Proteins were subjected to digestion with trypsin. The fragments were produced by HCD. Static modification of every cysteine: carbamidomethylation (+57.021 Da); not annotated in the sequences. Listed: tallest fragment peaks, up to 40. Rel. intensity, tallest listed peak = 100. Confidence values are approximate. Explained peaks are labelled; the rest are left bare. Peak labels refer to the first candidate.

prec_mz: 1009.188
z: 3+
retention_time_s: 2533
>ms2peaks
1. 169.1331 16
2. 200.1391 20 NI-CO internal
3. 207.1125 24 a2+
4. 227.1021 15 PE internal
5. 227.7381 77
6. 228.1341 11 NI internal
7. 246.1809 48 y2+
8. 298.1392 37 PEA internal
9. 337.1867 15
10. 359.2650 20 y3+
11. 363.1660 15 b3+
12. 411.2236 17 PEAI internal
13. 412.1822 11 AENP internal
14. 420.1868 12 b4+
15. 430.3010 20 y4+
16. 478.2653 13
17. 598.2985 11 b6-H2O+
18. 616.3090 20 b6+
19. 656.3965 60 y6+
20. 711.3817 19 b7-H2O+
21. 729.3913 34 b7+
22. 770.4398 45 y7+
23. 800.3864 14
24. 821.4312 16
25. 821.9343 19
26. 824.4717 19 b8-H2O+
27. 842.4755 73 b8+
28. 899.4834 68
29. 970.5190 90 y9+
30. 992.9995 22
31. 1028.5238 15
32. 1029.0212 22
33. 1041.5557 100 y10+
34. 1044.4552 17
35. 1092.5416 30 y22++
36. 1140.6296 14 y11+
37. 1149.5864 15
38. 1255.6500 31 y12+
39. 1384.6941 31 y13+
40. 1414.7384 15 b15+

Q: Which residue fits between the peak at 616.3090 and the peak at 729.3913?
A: The gap is 113.0823, which matches leucine or isoleucine (L/I), residue mass 113.0841.

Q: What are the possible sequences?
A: SFQGPVLIGSSQGGVNIEDVAAENPEAIVK (0.99)

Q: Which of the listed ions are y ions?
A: y2, y3, y4, y6, y7, y9, y10, y11, y12, y13 and y22.